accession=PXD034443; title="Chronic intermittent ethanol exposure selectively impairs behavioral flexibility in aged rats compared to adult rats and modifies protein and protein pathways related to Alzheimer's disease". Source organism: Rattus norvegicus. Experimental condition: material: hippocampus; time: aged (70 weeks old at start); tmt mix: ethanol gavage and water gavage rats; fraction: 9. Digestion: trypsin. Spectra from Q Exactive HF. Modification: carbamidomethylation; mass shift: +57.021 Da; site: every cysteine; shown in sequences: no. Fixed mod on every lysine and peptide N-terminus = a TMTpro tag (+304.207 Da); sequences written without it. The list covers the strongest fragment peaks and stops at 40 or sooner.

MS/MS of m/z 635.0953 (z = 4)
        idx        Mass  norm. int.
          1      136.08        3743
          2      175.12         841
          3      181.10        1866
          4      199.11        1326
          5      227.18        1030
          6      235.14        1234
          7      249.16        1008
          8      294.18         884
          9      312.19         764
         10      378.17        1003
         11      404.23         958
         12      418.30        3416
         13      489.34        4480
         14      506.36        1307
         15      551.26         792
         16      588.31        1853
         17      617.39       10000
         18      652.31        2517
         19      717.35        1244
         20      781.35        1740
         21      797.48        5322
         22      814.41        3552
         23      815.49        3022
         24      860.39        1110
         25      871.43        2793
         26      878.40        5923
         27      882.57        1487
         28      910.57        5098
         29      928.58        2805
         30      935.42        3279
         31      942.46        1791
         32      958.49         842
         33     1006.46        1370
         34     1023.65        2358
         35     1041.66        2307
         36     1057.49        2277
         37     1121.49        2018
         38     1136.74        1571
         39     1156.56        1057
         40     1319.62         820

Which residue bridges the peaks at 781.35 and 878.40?
The gap is 97.05, which matches proline (P), residue mass 97.05.

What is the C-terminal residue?
R, that is, arginine.

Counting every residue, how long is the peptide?
Peptide length = 20 residues.

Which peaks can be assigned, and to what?
y1 = 175.12, y3 = 404.23, y4 = 551.26, y5 = 652.31, y6 = 781.35, y7 = 878.40, y8 = 935.42, y9 = 1006.46, y10 = 1121.49, b1 = 418.30, b2 = 489.34, b3 = 617.39, b5 = 815.49, b6 = 928.58, b7 = 1041.66, y5-64 = 588.31, y6-64 = 717.35, y7-64 = 814.41, y7-18 = 860.39, y8-64 = 871.43, y9-64 = 942.46, y10-64 = 1057.49, y11-64 = 1156.56, y12-64 = 1319.62, b5-18 = 797.48, b6-18 = 910.57, b7-18 = 1023.65, b8-18 = 1136.74, internal PT-18 = 181.10, internal PT = 199.11, internal LL = 227.18, internal PTL-18 = 294.18, internal PTL = 312.19, internal YVD = 378.17, immonium Y = 136.08

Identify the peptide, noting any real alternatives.
IAQPTLLLYVDAGPETM(+15.99)TQR 0.99

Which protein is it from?
Adenylate kinase isoenzyme 1 (Ak1, P39069), residues 109 to 128 (not unique: other genes encoding it, 1).

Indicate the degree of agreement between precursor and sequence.
Theoretical m/z 635.0956; mass error -0.4 ppm.

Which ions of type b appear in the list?
b1, b2, b3, b5, b6 and b7.